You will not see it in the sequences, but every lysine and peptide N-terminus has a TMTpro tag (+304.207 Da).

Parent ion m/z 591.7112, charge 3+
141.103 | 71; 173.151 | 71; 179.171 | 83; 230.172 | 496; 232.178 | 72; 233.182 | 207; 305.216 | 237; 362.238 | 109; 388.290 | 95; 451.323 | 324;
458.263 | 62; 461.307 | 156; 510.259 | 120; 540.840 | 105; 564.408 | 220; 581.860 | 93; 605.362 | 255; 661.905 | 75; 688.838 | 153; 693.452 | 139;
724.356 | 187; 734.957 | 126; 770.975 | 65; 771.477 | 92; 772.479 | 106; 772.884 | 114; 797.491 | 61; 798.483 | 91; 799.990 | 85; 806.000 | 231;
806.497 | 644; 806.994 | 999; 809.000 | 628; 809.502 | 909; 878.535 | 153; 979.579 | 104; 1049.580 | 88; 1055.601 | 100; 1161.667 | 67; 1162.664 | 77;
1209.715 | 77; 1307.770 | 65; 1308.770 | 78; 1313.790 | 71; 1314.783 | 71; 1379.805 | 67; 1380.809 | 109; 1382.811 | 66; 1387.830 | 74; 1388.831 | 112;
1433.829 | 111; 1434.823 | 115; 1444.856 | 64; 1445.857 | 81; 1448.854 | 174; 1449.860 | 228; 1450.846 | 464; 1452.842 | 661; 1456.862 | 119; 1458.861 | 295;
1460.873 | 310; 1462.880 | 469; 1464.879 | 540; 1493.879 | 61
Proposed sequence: GKTGQELK
ID confidence: good, 90%
Other contenders: none in contention
PTMs: only the fixed ones
Theoretical neutral mass: 1772.0978 Da
Protein match: Growth hormone-inducible transmembrane protein (Ghitm, Q91VC9)
Location: 57-64
Protein's organism: Mus musculus
Ions assigned:
451.323: y1
564.408: y2
693.452: y3
878.535: y5
979.579: y6
362.238: b1
540.840: b5++
1209.715: b6
605.362: b6++
661.905: b7++
305.216: intact tag

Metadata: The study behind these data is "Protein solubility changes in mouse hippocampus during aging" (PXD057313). This sample is of Mus musculus origin. Proteins were cut into peptides with trypsin. Acquisition details: instrument Orbitrap Exploris 480, fragmentation HCD.